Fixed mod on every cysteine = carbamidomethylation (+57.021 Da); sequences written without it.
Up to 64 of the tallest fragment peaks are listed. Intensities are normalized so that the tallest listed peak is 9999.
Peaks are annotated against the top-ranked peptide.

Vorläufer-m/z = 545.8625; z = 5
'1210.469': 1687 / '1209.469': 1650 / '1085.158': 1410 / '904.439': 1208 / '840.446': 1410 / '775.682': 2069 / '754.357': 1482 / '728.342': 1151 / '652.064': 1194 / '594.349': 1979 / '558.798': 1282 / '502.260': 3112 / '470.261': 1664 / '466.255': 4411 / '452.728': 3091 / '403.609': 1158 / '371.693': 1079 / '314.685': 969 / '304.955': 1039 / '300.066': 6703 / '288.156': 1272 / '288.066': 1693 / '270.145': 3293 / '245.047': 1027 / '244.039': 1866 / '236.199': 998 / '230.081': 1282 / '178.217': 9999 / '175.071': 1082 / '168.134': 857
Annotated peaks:
466.255  y4
270.145  b3-H2O
502.260  y8 2+
452.728  y7 2+
775.682  y19 3+
594.349  y5
470.261  y8-CH4SO 2+
840.446  y7-CH4SO
558.798  y9 2+
288.156  b3
904.439  y7
175.071  b2
Leading candidate: SSLLGSGDWHQYYDIVYM(ox)KPHGR
Conf.: 0.90
Next best: none
Monoisotopic mass: 2724.2755 Da; Error: +0.2 ppm; Matched intensity: 41%; From protein: E3 ubiquitin-protein ligase RNF213 (RNF213, Q63HN8); Measured neutral mass: 2724.276 Da; Order not fixed by the main ion series: G5-D14, Y17-M18, P20-R23

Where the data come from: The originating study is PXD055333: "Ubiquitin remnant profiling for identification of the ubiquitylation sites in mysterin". The sample comes from Homo sapiens. The sample: strain: HEK293T; material: cells; genotype: mysterin RZ finger mutant (H4509A) overexpression; extract: K-ε-GG ubiquitin remnant peptide enrichment. The proteins underwent trypsin digestion. For these measurements the instrument was Orbitrap Fusion Lumos and fragmentation was done by HCD.